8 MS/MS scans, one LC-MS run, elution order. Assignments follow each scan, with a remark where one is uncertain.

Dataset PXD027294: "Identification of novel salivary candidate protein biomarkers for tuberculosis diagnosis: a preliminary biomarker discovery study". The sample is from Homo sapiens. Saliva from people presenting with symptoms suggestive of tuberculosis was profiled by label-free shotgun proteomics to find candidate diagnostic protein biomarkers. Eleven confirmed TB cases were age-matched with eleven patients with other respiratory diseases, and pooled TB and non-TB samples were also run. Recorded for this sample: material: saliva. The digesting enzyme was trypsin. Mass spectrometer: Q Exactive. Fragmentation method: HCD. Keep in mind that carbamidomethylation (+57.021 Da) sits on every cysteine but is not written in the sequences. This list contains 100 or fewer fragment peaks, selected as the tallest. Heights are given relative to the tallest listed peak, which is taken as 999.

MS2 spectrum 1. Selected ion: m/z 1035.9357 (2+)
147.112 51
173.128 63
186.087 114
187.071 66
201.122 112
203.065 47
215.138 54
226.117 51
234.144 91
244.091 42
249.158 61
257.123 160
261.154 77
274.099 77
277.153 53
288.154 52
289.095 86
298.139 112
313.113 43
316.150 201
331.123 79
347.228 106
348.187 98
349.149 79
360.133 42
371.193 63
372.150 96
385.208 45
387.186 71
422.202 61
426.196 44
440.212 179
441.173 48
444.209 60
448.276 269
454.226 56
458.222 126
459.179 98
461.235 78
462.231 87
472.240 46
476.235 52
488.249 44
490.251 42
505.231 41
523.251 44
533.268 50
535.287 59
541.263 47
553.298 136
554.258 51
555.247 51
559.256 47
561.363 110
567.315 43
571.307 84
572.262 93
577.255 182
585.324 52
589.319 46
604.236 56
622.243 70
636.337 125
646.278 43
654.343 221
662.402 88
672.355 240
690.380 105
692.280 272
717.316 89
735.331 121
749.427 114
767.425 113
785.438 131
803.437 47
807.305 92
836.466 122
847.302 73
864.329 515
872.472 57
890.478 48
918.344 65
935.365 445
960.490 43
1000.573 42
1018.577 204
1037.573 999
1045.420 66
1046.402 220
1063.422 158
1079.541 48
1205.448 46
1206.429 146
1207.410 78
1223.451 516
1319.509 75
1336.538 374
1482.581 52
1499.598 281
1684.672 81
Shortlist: {"LSDAGQYLCQAGDDS[Formyl]NSNK": "90%"}
Modifications: formylation on S15
Theoretical neutral mass: 2069.8596 Da
Precursor mass error: -1.3 ppm
Source protein: Polymeric immunoglobulin receptor (PIGR, P01833)
Precursor neutral mass: 2069.857 Da
Fragment annotation:
mz,ion
147.112,y1
173.128,a2
186.087,int. GQ
187.071,int. DA
201.122,b2
203.065,int. SD
244.091,int. DAG
249.158,int. YL-28
257.123,int. AGQ
261.154,y2
277.153,int. YL
288.154,a3
289.095,int. CQ
298.139,b3-18
316.150,b3
331.123,int. SDAG
348.187,y3
349.149,int. GQY
360.133,int. CQA
372.150,int. DAGQ
387.186,b4
426.196,b5-18
444.209,b5
459.179,y9-18(2+)
462.231,y4
554.258,b6-18
572.262,b6
577.255,y5
692.280,y6
717.316,b7-18
735.331,b7
807.305,y7
847.302,y8-17
864.329,y8
918.344,y9-17
935.365,y9
1045.420,y10-18
1046.402,y10-17
1063.422,y10
1205.448,y11-18
1206.429,y11-17
1223.451,y11
1319.509,y12-17
1336.538,y12
1482.581,y13-17
1499.598,y13
1684.672,y15

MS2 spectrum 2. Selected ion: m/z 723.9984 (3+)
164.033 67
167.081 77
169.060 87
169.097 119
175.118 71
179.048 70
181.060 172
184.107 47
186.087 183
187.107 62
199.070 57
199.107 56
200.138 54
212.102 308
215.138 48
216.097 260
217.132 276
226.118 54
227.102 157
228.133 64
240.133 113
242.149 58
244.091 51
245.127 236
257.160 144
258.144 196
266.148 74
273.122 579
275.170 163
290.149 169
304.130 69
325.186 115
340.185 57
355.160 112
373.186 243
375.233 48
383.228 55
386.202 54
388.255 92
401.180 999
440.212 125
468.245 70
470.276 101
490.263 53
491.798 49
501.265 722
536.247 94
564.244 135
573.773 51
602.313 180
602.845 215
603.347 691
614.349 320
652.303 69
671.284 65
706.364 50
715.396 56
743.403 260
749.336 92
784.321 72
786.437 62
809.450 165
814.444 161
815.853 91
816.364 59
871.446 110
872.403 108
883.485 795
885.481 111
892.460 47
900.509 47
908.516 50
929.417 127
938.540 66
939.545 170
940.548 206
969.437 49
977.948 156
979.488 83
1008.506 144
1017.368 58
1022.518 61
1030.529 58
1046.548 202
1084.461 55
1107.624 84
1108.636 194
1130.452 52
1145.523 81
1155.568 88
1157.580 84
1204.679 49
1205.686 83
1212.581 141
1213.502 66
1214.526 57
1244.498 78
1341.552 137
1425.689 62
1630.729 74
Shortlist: {"SQPNLDT[Formyl]CAFHEQPELQK": "85%"}
Modifications: formylation on T7
Theoretical neutral mass: 2168.9797 Da
Precursor mass error: -2.9 ppm
Precursor neutral mass: 2168.973 Da
Fragment annotation:
mz,ion
199.070,b2-17
216.097,b2
257.160,y2-18
258.144,y2-17
275.170,y2
388.255,y3
614.349,y5
652.303,y16(3+)
749.336,y12-18(2+)
815.853,y13(2+)
871.446,y7
872.403,y14(2+)
929.417,y15(2+)
969.437,y16-17(2+)
977.948,y16(2+)
1008.506,y8
1155.568,y9
1630.729,y13

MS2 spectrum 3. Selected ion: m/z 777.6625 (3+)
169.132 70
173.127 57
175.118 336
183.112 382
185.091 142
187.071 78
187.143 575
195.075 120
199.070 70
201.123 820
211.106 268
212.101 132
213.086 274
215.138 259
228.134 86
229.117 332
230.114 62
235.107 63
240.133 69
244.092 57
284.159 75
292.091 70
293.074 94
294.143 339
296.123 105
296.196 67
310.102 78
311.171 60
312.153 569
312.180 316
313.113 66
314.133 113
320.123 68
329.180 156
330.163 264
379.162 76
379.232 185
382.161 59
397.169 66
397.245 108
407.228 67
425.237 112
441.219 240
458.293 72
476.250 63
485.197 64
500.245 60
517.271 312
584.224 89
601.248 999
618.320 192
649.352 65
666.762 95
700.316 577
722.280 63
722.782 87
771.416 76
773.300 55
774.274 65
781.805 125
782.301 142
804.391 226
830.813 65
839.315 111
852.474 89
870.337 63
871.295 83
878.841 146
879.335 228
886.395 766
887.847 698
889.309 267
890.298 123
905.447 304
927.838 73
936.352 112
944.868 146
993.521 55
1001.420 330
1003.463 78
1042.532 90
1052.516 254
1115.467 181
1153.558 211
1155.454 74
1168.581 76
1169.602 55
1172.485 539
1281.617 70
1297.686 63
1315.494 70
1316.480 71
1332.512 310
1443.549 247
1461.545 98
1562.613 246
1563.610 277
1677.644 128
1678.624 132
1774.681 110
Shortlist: {"EVTINPDTT[Formyl]CGNDWVCEHR": "65%", "EVTINPDT[Formyl]TCGNDWVCEHR": "20%"}
Precursor neutral mass: 2329.966 Da
Fragment annotation (first sequence):
mz,ion
175.118,y1
185.091,int. PD-28
187.143,int. TI-28
201.123,a2
211.106,b2-18
212.101,int. NP
213.086,int. PD
215.138,int. TI
228.134,int. IN
229.117,b2
296.123,int. PDT-18
311.171,int. TIN-18
312.153,b3-18
312.180,y2
314.133,int. PDT
329.180,int. TIN
330.163,b3
425.237,b4-18
441.219,y3
584.224,y4-17
601.248,y4
666.762,y10(2+)
700.316,y5
722.280,y11-18(2+)
722.782,y11-18(2+) M+1
773.300,y12-17(2+)
781.805,y12(2+)
782.301,y12(2+) M+1
830.813,y13-17(2+)
839.315,y13(2+)
878.841,y14-18(2+)
879.335,y14-17(2+)
886.395,y6
887.847,y14(2+)
936.352,y15-17(2+)
944.868,y15(2+)
1001.420,y7
1115.467,y8
1155.454,y9-17
1172.485,y9
1315.494,y10-17
1332.512,y10
1443.549,y11-18
1461.545,y11
1562.613,y12
1563.610,y12 M+1
1677.644,y13
1774.681,y14

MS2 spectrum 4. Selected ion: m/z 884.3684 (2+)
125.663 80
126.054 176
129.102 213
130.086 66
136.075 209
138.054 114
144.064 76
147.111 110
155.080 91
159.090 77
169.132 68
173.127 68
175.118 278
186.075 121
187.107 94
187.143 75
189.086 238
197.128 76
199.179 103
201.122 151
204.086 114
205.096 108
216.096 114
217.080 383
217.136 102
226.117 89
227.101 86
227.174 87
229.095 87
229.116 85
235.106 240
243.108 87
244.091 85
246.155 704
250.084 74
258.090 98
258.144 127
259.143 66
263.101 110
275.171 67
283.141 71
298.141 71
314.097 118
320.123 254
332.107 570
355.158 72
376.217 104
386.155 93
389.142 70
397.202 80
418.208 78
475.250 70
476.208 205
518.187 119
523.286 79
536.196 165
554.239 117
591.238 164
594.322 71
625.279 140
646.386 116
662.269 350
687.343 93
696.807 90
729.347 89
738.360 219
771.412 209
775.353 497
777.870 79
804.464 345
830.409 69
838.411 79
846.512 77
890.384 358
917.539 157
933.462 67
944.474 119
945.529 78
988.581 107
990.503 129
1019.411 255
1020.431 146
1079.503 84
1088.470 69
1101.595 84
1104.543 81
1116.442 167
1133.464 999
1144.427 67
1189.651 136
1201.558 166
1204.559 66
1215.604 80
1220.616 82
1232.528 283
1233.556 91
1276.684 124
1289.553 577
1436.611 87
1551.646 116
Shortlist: {"SEDFGVNEDLADS[Formyl]DAR": "90%"}
Modifications: formylation on S13
Theoretical neutral mass: 1766.7231 Da
Precursor mass error: -0.5 ppm
Source protein: Annexin A1 (ANXA1, P04083)
Precursor neutral mass: 1766.722 Da
Fragment annotation:
mz,ion
175.118,y1
189.086,a2
201.122,int. DL-28
205.096,int. FG
216.096,int. NE-28
217.080,b2
229.116,int. DL
235.106,int. DF-28
244.091,int. NE
246.155,y2
263.101,int. DF
314.097,b3-18
320.123,int. DFG
332.107,b3
418.208,int. FGVN
476.208,y4
518.187,b5-18
536.196,b5
591.238,y5
662.269,y6
775.353,y7
890.384,y8
1116.442,y10-17
1133.464,y10
1232.528,y11
1289.553,y12
1436.611,y13
1551.646,y14

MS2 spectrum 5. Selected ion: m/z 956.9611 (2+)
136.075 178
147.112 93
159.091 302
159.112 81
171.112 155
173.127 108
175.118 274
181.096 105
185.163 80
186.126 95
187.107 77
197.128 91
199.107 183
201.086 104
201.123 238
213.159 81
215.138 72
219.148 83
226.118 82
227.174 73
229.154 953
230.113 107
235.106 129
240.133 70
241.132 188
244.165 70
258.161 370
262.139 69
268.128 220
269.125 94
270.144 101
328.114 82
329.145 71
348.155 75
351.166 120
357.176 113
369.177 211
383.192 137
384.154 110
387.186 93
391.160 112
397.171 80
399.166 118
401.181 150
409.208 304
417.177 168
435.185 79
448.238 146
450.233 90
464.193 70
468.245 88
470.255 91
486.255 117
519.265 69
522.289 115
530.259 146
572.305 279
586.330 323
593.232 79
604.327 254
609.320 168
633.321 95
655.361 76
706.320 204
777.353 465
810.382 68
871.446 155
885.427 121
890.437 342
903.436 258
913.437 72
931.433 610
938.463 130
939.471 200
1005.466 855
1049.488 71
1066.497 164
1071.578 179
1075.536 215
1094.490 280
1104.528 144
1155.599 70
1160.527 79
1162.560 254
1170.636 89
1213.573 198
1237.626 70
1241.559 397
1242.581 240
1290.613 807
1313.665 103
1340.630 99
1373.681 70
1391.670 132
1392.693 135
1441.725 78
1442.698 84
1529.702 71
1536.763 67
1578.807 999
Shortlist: {"SVPTSTVFYPS[Formyl]DGVATEK": "30%"}
Precursor neutral mass: 1911.908 Da
Fragment annotation:
mz,ion
136.075,immonium Y
147.112,y1
159.112,a2
187.107,b2
448.238,y4
604.327,y6
913.437,y17(2+)
931.433,y9
1094.490,y10
1241.559,y11
1340.630,y12

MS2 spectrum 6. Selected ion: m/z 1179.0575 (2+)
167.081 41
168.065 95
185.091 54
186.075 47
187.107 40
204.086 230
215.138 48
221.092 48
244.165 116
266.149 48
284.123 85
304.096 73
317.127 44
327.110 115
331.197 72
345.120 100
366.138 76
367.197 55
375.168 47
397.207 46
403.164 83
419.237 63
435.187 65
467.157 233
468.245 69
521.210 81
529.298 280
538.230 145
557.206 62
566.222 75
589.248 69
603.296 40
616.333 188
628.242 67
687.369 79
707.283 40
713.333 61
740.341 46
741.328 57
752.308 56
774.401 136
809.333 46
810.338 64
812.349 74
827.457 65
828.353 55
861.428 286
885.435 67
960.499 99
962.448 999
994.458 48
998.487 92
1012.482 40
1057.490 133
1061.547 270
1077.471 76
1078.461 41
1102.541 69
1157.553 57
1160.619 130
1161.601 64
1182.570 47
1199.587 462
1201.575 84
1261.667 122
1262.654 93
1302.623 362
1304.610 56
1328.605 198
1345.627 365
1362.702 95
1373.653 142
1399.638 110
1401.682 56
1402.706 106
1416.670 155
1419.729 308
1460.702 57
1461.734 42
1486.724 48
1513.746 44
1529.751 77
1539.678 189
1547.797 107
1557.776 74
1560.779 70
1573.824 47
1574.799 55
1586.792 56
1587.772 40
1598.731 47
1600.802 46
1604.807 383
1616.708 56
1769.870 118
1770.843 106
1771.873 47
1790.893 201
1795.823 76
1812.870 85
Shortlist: {"LSPSCPDALAPK[Carbamyl]DPCTANPFR": "40%"}
Precursor neutral mass: 2356.100 Da
Fragment annotation:
mz,ion
284.123,int. PDA
327.110,int. PSC-18
345.120,int. PSC
367.197,b4-18
397.207,int. PDAL
419.237,y3
468.245,int. PDALA
628.242,int. PSCPDA
810.338,b8-18
828.353,b8
962.448,y8
994.458,b10-18
1012.482,b10
1077.471,y9
1328.605,y11-17
1345.627,y11
1399.638,y12-17
1416.670,y12
1529.751,y13
1600.802,y14
1795.823,y16-17
1812.870,y16

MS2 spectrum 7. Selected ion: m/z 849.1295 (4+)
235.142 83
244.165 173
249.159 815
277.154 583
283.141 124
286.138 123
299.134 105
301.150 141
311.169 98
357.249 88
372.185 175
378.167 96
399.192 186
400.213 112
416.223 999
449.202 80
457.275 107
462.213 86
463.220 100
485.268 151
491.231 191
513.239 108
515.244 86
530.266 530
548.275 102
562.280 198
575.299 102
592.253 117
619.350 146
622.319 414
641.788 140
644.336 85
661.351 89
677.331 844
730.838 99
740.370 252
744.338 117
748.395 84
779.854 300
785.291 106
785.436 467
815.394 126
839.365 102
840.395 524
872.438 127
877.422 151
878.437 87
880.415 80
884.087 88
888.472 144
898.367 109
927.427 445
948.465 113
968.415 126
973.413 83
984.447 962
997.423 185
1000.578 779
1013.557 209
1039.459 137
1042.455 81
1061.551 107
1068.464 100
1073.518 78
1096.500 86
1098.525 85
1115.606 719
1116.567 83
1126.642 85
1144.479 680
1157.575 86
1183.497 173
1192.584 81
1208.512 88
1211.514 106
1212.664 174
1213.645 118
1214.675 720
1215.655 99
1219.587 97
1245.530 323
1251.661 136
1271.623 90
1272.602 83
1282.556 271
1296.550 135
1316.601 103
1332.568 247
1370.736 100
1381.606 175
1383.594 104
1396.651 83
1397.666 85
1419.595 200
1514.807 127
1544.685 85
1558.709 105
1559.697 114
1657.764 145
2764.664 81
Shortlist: {"IYVDAVINHMCGNAVSAGTSSTCGSYFNPGSR with an M+1 precursor": "50%"}
Precursor neutral mass: 3392.489 Da (M+1 peak)
Fragment annotation:
mz,ion
249.159,a2
277.154,b2
286.138,int. VDA
372.185,int. NAVS
378.167,int. YVD
399.192,y4-17
416.223,y4
449.202,int. YVDA
513.239,y5-17
530.266,y5
562.280,b5
661.351,b6
677.331,y6
744.338,b13(2+)
779.854,b14(2+)
840.395,y7
888.472,b8
927.427,y8
984.447,y9
1039.459,y30(3+)
1144.479,y10
1245.530,y11
1316.601,b11
1332.568,y12
1419.595,y13
1558.709,b14
1657.764,b15

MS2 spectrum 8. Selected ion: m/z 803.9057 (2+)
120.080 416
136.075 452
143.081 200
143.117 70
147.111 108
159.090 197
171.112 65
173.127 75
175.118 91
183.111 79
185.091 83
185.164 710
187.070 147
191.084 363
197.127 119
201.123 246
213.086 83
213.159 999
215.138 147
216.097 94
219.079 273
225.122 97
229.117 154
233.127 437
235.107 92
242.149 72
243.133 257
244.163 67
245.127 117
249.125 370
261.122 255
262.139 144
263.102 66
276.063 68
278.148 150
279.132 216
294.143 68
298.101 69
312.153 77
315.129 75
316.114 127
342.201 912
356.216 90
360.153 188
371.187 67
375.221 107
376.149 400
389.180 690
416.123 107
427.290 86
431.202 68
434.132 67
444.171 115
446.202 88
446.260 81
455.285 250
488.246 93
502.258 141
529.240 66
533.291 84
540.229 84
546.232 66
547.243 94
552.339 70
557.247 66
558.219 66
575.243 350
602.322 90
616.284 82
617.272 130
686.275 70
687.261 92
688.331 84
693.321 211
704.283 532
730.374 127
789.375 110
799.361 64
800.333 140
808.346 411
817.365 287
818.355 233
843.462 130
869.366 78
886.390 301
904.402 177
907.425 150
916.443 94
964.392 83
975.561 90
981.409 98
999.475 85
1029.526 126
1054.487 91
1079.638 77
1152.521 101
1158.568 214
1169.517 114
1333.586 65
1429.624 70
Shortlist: {"VLELPYQGEELSMV": "99%"}
Modifications: none
Theoretical neutral mass: 1605.7960 Da
Precursor mass error: +0.5 ppm
Source protein: Leukocyte elastase inhibitor (SERPINB1, P30740)
Precursor neutral mass: 1605.797 Da
Fragment annotation:
mz,ion
136.075,immonium Y
185.164,a2
213.159,b2
249.125,y2
298.101,int. GEE-18
315.129,int. QGE
316.114,int. GEE
342.201,b3
356.216,int. LEL
389.180,int. PYQ
427.290,a4
444.171,int. QGEE
446.202,int. PYQG
455.285,b4
552.339,b5
575.243,int. PYQGE
704.283,int. PYQGEE
843.462,b7
1029.526,b9
1152.521,y10
1158.568,b10